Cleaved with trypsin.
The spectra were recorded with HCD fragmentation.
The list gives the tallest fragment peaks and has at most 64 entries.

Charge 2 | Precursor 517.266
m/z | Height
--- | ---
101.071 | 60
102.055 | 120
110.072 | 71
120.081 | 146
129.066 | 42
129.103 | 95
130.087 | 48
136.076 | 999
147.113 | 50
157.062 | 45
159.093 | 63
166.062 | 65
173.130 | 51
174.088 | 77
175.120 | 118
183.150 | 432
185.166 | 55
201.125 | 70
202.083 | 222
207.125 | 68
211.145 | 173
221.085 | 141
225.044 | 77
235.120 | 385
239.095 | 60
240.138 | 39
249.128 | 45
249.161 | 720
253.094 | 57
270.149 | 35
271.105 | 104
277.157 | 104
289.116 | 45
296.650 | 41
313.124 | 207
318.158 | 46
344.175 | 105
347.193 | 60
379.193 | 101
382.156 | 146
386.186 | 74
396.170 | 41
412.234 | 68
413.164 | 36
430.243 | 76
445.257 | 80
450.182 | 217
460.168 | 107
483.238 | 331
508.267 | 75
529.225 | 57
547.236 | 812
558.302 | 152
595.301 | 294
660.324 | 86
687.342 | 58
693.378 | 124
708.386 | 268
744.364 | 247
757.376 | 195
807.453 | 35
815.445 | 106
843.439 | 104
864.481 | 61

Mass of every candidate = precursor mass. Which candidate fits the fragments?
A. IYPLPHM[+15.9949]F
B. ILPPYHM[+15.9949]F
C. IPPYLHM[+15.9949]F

The answer is A, IYPLPHM[+15.9949]F. Matched fragment ions of the b and y series: 7 for A, 2 for B and 3 for C.

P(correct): 99%
Assignments: 136.076 imm(Y), 547.236 y(4), 249.161 a(2), 183.150 internal PL-CO, 235.120 internal PH, 483.238 y(4)-CH4SO, 450.182 y(3), 313.124 y(2), 757.376 y(6), 211.145 internal PL, 382.156 internal PHM[+15.9949], 120.081 imm(F), 693.378 y(6)-CH4SO, 277.157 b(2), 379.193 y(6)²⁺, 660.324 y(5), 445.257 internal PLPH, 508.267 parent-H2O²⁺, 386.186 y(3)-CH4SO, 110.072 imm(H), 207.125 internal PH-CO, 347.193 y(6)-CH4SO²⁺, 529.225 y(4)-H2O